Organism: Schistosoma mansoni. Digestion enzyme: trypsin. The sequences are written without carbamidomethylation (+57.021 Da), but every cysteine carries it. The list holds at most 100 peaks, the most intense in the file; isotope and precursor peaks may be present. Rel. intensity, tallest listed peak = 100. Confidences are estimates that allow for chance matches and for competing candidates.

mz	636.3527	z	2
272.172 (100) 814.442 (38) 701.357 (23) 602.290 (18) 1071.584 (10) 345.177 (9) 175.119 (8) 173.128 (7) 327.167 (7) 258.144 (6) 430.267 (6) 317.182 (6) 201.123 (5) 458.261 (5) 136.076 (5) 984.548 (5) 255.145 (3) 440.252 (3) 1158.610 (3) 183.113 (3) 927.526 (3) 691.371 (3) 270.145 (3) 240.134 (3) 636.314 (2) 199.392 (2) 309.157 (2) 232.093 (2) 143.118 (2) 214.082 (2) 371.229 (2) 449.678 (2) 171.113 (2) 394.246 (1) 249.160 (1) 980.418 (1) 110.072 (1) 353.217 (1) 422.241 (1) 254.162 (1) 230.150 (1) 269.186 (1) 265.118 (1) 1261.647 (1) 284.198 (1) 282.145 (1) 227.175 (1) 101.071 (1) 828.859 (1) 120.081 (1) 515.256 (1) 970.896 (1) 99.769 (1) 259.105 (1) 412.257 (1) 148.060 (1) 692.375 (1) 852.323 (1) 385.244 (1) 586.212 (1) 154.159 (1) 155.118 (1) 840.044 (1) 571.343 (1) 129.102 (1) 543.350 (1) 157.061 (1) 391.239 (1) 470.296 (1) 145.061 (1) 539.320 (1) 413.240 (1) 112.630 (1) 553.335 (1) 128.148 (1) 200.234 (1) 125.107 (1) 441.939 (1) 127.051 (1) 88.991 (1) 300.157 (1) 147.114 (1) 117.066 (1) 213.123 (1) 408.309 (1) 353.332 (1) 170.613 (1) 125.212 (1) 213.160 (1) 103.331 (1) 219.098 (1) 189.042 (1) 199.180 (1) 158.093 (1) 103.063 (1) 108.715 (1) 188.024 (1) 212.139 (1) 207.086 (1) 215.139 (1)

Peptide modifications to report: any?
No, none to report.

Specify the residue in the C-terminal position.
Arginine, i.e. R.

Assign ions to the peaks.
272.172 -> y2; 814.442 -> y7; 701.357 -> y6; 602.290 -> y5; 1071.584 -> y10; 345.177 -> b4; 175.119 -> y1; 173.128 -> a2; 327.167 -> b4-H2O; 258.144 -> SGI internal; 430.267 -> a5; 317.182 -> a4; 201.123 -> b2; 458.261 -> b5; 984.548 -> y9; 255.145 -> y2-NH3; 440.252 -> b5-H2O; 1158.610 -> y11; 183.113 -> b2-H2O; 927.526 -> y8; 270.145 -> b3-H2O; 240.134 -> SGI-H2O internal; 232.093 -> SSG internal; 143.118 -> GI-CO internal; 214.082 -> SSG-H2O internal; 371.229 -> SGIL internal; 171.113 -> GI internal; 254.162 -> y2-H2O; 284.198 -> GIL internal; 227.175 -> IL internal; 101.071 -> imm. Q; 515.256 -> y4; 571.343 -> b6; 543.350 -> a6; 145.061 -> SG internal; 553.335 -> b6-H2O; 127.051 -> SG-H2O internal; 117.066 -> SG-CO internal; 213.160 -> LV internal; 199.180 -> IL-CO internal; 158.093 -> y1-NH3

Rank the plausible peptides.
LSSGILVSQDPR
Confidence: confident